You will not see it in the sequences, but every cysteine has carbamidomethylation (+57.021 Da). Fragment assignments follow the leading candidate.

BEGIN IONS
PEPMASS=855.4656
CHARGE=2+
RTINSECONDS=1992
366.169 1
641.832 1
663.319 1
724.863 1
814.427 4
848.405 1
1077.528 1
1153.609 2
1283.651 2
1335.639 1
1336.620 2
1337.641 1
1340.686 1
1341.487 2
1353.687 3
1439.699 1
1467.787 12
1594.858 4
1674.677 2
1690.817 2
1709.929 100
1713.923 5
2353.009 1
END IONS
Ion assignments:
b7 814.427
b10 +PLE 1153.609
b11^2+ +E 641.832
b12 +A 1353.687
b14 +LK 1594.858
parent 1709.929
What it could be:
1. RNPAFDIPLEEALKP [90%]
Calculated monoisotopic mass: 1708.9148 Da | Mass error: +1.1 ppm | Bond coverage: 5 of 14 | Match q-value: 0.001 | Source protein: Histone-lysine N-methyltransferase (AM587_10011003, W2N658) | Taxon: Phytophthora nicotianae

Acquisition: The sample derives from Phytophthora nicotianae. The sample: material: zoospore flagella membrane fraction; time: zoospore stage; medium: V8 liquid medium, then 2% water agar for 7 days, zoospores released in water; extract: membrane-enriched (Mem-PER), SDS-PAGE gel band in-gel tryptic digest. For digestion, trypsin was used. Instrument used: timsTOF Pro.